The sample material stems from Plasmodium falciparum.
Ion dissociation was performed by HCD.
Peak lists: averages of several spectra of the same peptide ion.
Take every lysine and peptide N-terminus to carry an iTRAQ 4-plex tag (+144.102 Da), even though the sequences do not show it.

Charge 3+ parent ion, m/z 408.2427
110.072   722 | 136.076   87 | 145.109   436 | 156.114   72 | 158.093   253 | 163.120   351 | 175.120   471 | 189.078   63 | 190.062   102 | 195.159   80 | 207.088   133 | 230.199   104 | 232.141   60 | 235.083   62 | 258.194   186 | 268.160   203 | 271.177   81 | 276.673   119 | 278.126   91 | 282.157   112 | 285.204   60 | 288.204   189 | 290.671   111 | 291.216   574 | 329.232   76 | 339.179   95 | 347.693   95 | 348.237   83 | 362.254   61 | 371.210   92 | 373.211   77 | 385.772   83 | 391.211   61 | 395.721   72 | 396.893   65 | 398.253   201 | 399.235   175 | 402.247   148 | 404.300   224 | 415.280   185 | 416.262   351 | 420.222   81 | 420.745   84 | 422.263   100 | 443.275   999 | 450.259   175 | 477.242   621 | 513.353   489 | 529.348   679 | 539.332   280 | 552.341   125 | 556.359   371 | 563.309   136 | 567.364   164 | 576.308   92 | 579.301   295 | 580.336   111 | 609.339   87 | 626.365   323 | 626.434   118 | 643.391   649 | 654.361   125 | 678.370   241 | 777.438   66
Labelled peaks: 175.12 y1 +R, 288.20 y2 +L, 416.26 y3 +Q, 529.35 y4 +L, 643.39 y5 +N, 258.19 b1 +L, 329.23 b2 +A, 443.28 b3 +N, 580.34 b4 +H, 290.67 b4^2+, 347.69 b5^2+ +N, 158.09 y1-NH3, 271.18 y2-NH3, 398.25 y3-H2O, 399.24 y3-NH3, 626.37 y5-NH3, 563.31 b4-NH3, 282.16 b4-NH3^2+, 339.18 b5-NH3^2+, 395.72 b6-NH3^2+, 230.20 a1, 415.28 a3, 552.34 a4, 110.07 Imm-H, 145.11 intact tag
Best match: LANHNLQLR
ID confidence: 0.99
Other contenders: none found
Mods: only the fixed ones
Calculated mass: 1221.7064 Da
Bond coverage: 8 of 8
Order not fixed by the main ion series: none